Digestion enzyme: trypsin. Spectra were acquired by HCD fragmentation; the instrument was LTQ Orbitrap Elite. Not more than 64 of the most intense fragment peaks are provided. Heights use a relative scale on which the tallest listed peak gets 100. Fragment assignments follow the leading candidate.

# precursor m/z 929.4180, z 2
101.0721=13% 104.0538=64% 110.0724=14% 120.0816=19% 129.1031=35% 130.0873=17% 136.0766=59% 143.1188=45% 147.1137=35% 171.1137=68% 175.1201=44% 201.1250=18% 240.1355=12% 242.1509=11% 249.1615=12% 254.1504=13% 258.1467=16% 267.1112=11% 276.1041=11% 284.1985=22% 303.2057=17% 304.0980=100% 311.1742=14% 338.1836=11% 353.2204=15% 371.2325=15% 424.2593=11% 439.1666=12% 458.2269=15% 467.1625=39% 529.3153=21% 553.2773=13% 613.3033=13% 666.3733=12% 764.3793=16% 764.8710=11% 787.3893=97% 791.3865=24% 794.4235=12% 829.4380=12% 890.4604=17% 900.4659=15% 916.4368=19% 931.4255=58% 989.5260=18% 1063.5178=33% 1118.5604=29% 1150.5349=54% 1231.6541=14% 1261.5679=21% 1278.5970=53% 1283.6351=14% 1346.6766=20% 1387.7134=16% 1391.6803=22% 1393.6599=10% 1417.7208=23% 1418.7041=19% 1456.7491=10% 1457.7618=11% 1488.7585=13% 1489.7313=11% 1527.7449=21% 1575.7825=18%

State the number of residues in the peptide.
15 residues long.

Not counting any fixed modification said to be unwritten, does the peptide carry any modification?
No modifications to list.

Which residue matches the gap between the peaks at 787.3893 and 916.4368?
Subtraction gives 129.0475, which matches the residue mass of glutamate (E) (129.0426).

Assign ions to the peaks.
175.12 -> y1, 338.18 -> y2, 553.28 -> y4, 787.39 -> y6, 916.44 -> y7, 1150.53 -> y9, 1278.60 -> y10, 1391.68 -> y11, 304.10 -> b3, 467.16 -> b4, 1261.57 -> y10-NH3, 276.10 -> a3, 439.17 -> a4, 242.15 -> internal IQ, 101.07 -> imm(Q), 104.05 -> imm(M), 110.07 -> imm(H), 120.08 -> imm(F), 136.08 -> imm(Y)

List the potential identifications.
DGMYIQSFEPHNTYR
Probability correct: 99%
Apparently also in the isolation window: AVLSAADIEVEEEKVEK [z=2] - 147.11 -> y1, 171.11 -> b2, 284.20 -> b3, 371.23 -> b4, 989.53 -> y8, 1118.56 -> y9, 1231.65 -> y10, 1346.68 -> y11, 1417.72 -> y12, 1488.76 -> y13, 1575.78 -> y14